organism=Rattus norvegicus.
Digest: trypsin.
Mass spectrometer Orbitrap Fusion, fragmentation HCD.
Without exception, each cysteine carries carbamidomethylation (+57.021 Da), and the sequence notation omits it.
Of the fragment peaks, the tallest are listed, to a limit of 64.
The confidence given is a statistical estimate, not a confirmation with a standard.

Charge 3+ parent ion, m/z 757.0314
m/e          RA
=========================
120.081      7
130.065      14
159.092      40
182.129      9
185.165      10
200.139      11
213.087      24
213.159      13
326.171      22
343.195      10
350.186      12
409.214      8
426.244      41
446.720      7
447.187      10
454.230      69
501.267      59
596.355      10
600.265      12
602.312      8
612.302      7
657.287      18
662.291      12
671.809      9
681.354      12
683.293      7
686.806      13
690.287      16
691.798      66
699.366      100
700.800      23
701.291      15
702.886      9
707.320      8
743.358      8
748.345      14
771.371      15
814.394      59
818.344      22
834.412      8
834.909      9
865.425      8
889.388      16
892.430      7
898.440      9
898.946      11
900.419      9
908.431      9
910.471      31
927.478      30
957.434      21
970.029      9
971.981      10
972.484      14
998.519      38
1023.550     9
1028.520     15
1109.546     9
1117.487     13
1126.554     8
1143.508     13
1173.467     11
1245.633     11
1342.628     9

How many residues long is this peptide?
The peptide has 20 residues.

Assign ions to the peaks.
y6+ = 699.366, b4+ = 454.230, y7+ = 814.394, y4+ = 501.267, imm W = 159.092, y9+ = 998.519, y8+ = 927.478, b2+ = 213.087, b3+ = 326.171, b9+ = 957.434, internal PGYEGW = 690.287, b7+ = 771.371, b10+ = 1143.508, y6++ = 350.186, y6-H2O+ = 681.354, internal PGYE = 447.187, y16++ = 908.431, b8+ = 900.419, y10-NH3+ = 1109.546, b12+ = 1342.628, y5+ = 602.312

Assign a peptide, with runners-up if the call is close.
PDLQPGYEGWQAIDPTPQEK
How sure: 0.99

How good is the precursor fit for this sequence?
A theoretical m/z of 757.0306 puts the error at +1.1 ppm.